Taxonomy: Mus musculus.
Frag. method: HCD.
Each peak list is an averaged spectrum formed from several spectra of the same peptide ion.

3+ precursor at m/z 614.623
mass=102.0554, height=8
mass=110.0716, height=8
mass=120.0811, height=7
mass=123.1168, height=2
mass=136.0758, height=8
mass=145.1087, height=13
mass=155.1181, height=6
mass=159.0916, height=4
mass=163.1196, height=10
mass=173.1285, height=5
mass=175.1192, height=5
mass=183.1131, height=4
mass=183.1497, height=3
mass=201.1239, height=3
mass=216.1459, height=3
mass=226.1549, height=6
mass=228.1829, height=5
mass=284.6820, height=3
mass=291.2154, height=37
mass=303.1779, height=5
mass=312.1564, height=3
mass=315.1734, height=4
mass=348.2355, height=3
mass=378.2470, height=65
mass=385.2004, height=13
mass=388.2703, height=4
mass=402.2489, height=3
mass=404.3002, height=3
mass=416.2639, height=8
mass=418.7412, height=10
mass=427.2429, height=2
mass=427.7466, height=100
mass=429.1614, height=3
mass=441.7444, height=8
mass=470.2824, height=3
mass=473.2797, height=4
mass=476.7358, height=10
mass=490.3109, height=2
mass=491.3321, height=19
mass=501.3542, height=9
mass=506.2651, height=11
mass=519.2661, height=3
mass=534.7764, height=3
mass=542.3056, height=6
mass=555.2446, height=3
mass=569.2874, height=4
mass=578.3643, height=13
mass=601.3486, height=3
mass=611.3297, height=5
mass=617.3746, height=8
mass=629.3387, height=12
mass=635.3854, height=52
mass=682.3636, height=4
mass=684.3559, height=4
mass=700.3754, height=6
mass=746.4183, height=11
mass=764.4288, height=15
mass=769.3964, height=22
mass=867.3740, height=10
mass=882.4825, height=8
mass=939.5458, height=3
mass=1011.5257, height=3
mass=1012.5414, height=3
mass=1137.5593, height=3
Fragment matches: 291.2154 (y1); 378.2470 (y2); 491.3321 (y3); 578.3643 (y4); 635.3854 (y5); 764.4288 (y6); 216.1459 (b1); 303.1779 (b2); 416.2639 (b3); 473.2797 (b4); 617.3746 (y5-18); 746.4183 (y6-18); 542.3056 (b5-98); 629.3387 (b6-98); 700.3754 (b7-98); 867.3740 (b8-98); 388.2703 (a3); 173.1285 (int SL-28); 183.1131 (int SL-18); 201.1239 (int SL); 102.0554 (imm. E); 145.1087 (cleaved tag)
Top hit: [iTRAQ4plex]-ASLGS[Phospho]SAS[Phospho]LEGSLSK[iTRAQ4plex] (prob. 75%); alternatively [iTRAQ4plex]-ASLGSS[Phospho]AS[Phospho]LEGSLSK[iTRAQ4plex] (prob. 25%)